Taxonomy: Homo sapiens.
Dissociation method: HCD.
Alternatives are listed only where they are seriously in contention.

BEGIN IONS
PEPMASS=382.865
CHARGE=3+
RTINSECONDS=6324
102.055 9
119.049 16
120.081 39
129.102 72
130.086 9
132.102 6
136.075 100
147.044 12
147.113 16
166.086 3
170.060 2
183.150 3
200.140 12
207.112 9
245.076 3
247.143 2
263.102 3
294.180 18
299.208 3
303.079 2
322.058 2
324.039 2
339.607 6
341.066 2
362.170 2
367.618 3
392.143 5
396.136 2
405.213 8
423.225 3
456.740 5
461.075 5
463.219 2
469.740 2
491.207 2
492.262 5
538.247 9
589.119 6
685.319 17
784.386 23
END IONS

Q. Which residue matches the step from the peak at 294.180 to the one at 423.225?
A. The residue matching the gap of 129.045 is glutamate (E), residue mass 129.043.

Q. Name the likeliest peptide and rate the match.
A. YAKVFDEFK
Match probability: 0.99
Close rivals: n/a

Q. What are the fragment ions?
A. 102.06 = E immonium, 120.08 = F immonium, 129.10 = y1-H2O, 130.09 = y1-NH3, 136.08 = Y immonium, 147.11 = y1, 200.14 = int(AK), 207.11 = a2, 245.08 = int(DE), 247.14 = int(VF), 263.10 = int(FD), 294.18 = y2, 299.21 = int(AKV), 362.17 = int(VFD), 392.14 = int(FDE), 405.21 = y3-H2O, 423.23 = y3, 456.74 = y7++, 492.26 = y8++, 538.25 = y4, 685.32 = y5, 784.39 = y6

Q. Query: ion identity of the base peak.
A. The peak at m/z 136.075 is assigned to Y immonium, which represents the immonium ion of tyrosine.

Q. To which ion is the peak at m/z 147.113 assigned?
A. m/z 147.113 corresponds to y1, i.e. the last residue (K), charge 1+.

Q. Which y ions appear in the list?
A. y1, y2, y3, y4, y5, y6, y7 and y8.